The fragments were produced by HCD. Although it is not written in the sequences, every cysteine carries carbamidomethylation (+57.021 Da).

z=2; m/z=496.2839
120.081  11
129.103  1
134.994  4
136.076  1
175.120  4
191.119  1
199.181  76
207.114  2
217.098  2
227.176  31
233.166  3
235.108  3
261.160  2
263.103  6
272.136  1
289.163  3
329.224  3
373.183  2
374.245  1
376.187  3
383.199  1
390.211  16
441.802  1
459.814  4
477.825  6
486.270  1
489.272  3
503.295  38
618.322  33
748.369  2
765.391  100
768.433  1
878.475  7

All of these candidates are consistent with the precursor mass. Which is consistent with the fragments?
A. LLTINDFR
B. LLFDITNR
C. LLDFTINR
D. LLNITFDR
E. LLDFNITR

LLFDITNR, labeled B. Matched b and y ions by option: 5 for A, 11 for B, 8 for C, 5 for D and 7 for E.

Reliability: secure, 99%
Fragment matches: 175.120 = y1 +R, 289.163 = y2 +N, 390.211 = y3 +T, 503.295 = y4 +I, 618.322 = y5 +D, 765.391 = y6 +F, 383.199 = y6^2, 878.475 = y7 +L, 227.176 = b2 +LL, 374.245 = b3 +F, 489.272 = b4 +D, 272.136 = y2-17, 373.183 = y3-17, 486.270 = y4-17, 748.369 = y6-17, 199.181 = a2, 233.166 = LF-28 internal, 235.108 = FD-28 internal, 261.160 = LF internal, 263.103 = FD internal, 376.187 = LFD internal, 120.081 = immonium F